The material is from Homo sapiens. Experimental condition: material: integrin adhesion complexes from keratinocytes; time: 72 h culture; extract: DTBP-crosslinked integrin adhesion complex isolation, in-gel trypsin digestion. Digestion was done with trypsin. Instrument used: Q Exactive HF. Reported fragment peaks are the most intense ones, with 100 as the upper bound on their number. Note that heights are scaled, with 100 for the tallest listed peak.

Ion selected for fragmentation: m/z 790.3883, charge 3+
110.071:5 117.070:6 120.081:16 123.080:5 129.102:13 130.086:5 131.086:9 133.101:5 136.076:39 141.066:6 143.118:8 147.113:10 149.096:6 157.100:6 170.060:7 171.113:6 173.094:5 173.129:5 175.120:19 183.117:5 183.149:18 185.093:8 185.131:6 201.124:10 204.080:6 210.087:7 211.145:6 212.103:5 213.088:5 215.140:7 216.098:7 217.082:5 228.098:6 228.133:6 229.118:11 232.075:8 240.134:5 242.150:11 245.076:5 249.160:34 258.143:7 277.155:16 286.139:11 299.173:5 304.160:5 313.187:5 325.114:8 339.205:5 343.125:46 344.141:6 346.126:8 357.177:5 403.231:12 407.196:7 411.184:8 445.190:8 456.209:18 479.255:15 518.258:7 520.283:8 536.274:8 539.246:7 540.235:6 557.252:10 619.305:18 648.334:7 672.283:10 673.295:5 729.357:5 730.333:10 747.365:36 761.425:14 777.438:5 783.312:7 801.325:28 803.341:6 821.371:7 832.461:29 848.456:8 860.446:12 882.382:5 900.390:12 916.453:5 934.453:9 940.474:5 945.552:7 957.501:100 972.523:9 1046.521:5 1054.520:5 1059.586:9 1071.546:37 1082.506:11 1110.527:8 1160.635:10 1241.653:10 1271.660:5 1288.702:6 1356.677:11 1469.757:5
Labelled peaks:
* 175.120 = y1
* 304.160 = y2
* 403.231 = y3
* 518.258 = y4
* 619.305 = y5
* 747.365 = y6
* 860.446 = y7
* 957.501 = y8
* 479.255 = y8++
* 1071.546 = y9
* 536.274 = y9++
* 1241.653 = y11
* 1356.677 = y12
* 1469.757 = y13
* 228.098 = b2
* 343.125 = b3
* 456.209 = b4
* 557.252 = b5
* 672.283 = b6
* 801.325 = b7
* 900.390 = b8
* 729.357 = y6-H2O
* 730.333 = y6-NH3
* 940.474 = y8-NH3
* 1054.520 = y9-NH3
* 210.087 = b2-H2O
* 325.114 = b3-H2O
* 539.246 = b5-H2O
* 540.235 = b5-NH3
* 783.312 = b7-H2O
* 882.382 = b8-H2O
* 143.118 = internal-GL-CO
* 171.113 = internal-GL
* 183.149 = internal-PI-CO
* 201.124 = internal-DI-CO
* 211.145 = internal-PI
* 212.103 = internal-NP
* 215.140 = internal-IT
* 217.082 = internal-TD
* 228.133 = internal-LN
* 229.118 = internal-DI
* 242.150 = internal-IQ
* 245.076 = internal-DE
* 286.139 = internal-LDG
* 339.205 = internal-PIQ
* 346.126 = internal-TDE
* 445.190 = internal-DITD
Likeliest peptide: (ac)-ANDITDEVLDGLNPIQTDVER - favoured, 80% / another sequence or form - outside chance, 20%
Precursor neutral mass: 2368.143 Da